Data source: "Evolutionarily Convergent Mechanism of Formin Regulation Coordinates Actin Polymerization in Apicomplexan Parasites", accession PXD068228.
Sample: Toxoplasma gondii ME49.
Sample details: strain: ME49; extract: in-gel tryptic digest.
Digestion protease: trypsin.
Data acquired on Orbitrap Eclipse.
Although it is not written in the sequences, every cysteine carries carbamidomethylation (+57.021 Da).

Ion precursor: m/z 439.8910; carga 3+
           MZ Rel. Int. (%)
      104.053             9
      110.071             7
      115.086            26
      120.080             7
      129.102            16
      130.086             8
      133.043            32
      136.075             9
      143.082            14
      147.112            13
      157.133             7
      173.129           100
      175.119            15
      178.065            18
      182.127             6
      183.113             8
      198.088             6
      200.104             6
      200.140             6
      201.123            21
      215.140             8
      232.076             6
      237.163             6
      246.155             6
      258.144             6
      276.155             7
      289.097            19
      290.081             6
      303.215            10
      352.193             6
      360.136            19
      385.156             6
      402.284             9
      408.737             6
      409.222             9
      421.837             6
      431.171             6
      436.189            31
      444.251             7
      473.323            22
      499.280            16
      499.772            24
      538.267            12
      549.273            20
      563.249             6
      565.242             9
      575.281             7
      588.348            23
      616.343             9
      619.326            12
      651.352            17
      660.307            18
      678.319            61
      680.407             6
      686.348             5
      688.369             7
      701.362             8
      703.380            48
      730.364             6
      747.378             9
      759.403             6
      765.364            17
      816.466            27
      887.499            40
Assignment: AACQALDDAVRK
Reliability: very strong
PTMs: only the fixed ones | Molecular formula: C53H92N18O19S | Monoisotopic mass: 1316.6507 Da | Matched intensity: 40% | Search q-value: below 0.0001 | Source protein: Protein phosphatase 2C domain-containing protein (TGME49_202610, S8GEE0) | Position in protein: 531-542 | Measured neutral mass: 1316.651 Da
Labelled peaks:
ion	m/z
a2	115.086
y1-H2O	129.102
y1-NH3	130.086
imm(C(cam))	133.043
b2	143.082
y1	147.112
y4^2+	237.163
y2	303.215
y6^2+	352.193
internal ACQ	360.136
y3	402.284
y7^2+	408.737
b4	431.171
y8^2+	444.251
y4	473.323
y9-H2O^2+	499.280
y9-NH3^2+	499.772
y5	588.348
y6-NH3	686.348
y6	703.380
y7	816.466
y8	887.499